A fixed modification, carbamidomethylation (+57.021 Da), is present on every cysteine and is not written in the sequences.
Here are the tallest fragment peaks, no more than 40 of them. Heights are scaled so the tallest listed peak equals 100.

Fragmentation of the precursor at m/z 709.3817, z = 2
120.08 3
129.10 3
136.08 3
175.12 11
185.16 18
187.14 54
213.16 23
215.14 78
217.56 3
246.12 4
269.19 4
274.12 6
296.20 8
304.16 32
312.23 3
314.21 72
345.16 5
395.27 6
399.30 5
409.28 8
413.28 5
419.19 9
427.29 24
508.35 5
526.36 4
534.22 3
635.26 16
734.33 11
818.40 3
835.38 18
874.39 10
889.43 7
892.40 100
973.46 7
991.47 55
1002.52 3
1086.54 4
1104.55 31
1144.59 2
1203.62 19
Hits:
1. TIVLVGTVTDDER (firm)
Mods: none
Chemical formula: C60H104N16O23
Calculated mass: 1416.7460 Da
Matched intensity: 92%
Backbone bonds with an ion: 11 of 12
Protein: 60s ribosomal protein l18 (A0A0F7SM17)
Residues: 138-150
Neutral mass: 1416.749 Da
Order taken from the database: T1-I2
Assignments:
175.12 y1
304.16 y2
419.19 y3
534.22 y4
635.26 y5
734.33 y6
835.38 y7
892.40 y8
991.47 y9
1104.55 y10
1203.62 y11
215.14 b2
314.21 b3
427.29 b4
526.36 b5
874.39 y8-H2O
973.46 y9-H2O
1086.54 y10-H2O
296.20 b3-H2O
409.28 b4-H2O
508.35 b5-H2O
187.14 a2
399.30 a4
185.16 int. IV-CO
213.16 int. IV
312.23 int. VLV

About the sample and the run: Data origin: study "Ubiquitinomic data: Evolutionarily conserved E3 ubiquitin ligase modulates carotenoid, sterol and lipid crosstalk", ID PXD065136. The sample originates from Phaffia rhodozyma. Sample conditions: strain: CBS 6938; material: cells; time: 12 h culture; extract: K-ε-GG ubiquitin remnant peptide enrichment. Digested with trypsin. Instrument: Q Exactive HF-X; fragmentation: HCD.